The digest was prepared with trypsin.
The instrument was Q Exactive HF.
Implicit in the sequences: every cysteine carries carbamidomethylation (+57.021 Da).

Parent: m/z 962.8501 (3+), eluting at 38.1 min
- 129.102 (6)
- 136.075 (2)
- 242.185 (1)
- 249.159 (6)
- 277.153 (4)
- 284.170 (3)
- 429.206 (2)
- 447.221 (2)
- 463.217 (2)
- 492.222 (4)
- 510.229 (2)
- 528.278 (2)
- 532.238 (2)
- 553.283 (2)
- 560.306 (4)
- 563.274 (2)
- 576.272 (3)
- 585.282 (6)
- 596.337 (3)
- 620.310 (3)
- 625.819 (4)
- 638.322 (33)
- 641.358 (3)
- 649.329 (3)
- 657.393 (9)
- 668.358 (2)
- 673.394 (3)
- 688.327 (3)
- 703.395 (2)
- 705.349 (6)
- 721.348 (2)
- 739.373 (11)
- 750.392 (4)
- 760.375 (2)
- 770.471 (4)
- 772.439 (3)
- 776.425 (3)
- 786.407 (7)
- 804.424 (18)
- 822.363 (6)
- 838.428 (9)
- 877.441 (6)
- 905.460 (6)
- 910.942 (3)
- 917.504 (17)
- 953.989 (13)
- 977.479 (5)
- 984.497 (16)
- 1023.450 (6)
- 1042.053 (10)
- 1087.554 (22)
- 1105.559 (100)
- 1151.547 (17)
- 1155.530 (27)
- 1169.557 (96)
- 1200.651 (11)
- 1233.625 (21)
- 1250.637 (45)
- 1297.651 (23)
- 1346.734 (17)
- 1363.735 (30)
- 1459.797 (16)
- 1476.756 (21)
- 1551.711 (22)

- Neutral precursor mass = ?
  2885.528 Da, i.e. (m/z − 1.00728) × 3.

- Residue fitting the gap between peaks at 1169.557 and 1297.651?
  A residue mass of 128.095, that of lysine (K), matches the observed gap of 128.094.

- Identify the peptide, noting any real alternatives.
  1. YLADNKVIFEGILLKPSM[+15.9949]VTPGAEHK [99%]

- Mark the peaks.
  284.170 (y2 +HK) | 638.322 (y6) | 739.373 (y7 +T) | 1169.557 (y11) | 585.282 (y11^2) | 1297.651 (y12 +K) | 649.329 (y12^2) | 1042.053 (y19^2) | 277.153 (b2 +YL) | 463.217 (b4 +AD) | 705.349 (b6 +NK) | 804.424 (b7 +V) | 917.504 (b8 +I) | 1250.637 (b11 +FEG) | 625.819 (b11^2) | 129.102 (y1-H2O) | 620.310 (y6-H2O) | 1105.559 (y11-CH4SO) | 1151.547 (y11-H2O) | 553.283 (y11-CH4SO^2) | 576.272 (y11-H2O^2) | 1346.734 (y13-CH4SO) | 688.327 (b6-NH3) | 786.407 (b7-H2O) | 249.159 (a2) | 776.425 (a7) | 242.185 (internal LK) | 429.206 (internal ADNK) | 447.221 (internal IFEG) | 532.238 (internal PSM[+15.9949]VT) | 136.075 (Imm-Y)

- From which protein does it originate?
  Fructose-bisphosphate aldolase (A6XGS0, Polytomella parva), residues 41 to 66.

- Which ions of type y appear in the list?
  y2, y6, y7, y11, y12 and y19.

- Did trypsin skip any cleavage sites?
  Cleavage was missed after K6, for a total of 1.

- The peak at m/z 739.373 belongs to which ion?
  The ion y7 gives the peak at m/z 739.373; it corresponds to the last 7 residues (TPGAEHK), charge 1+.